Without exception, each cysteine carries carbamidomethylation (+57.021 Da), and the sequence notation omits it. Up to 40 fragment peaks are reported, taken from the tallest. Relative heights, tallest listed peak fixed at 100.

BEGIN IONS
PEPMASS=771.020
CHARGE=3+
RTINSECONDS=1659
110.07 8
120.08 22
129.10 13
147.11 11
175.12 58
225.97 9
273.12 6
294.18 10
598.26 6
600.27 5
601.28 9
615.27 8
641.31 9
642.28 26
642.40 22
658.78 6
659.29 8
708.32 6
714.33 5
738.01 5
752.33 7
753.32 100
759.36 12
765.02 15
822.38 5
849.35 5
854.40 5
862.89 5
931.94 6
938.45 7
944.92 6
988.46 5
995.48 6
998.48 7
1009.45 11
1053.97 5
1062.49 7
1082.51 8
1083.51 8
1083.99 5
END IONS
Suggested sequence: TSFNHFDKDHSGALMAEEFK (0.90)
Modifications: none | Chemical formula: C102H147N27O33S | Theoretical neutral mass: 2310.0375 Da | Backbone bonds with an ion: 10 of 19 | Stretches of unproven order: T1-S2, N4-H5, F6-D7, K8-H10, A13-E17
Identified fragments:
110.07,imm(H)
120.08,imm(F)
129.10,y1-H2O
147.11,y1
294.18,y2
601.28,y11-H2O++
615.27,b10++
658.78,b11++
659.29,y12-NH3++
708.32,y18+++
765.02,p-H2O+++
849.35,b7
854.40,y15-NH3++
862.89,y15++
938.45,y8
944.92,b17++
988.46,y17++
995.48,y9
1009.45,b18++
1082.51,y10
1083.51,y10 isotope

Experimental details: The sample comes from Scophthalmus maximus. Conditions of this sample: material: liver lipid droplets; time: 48 hours post-injection; treatment: PBS injection (control). enzyme=trypsin. MS/MS on Q Exactive HF, fragmentation by HCD.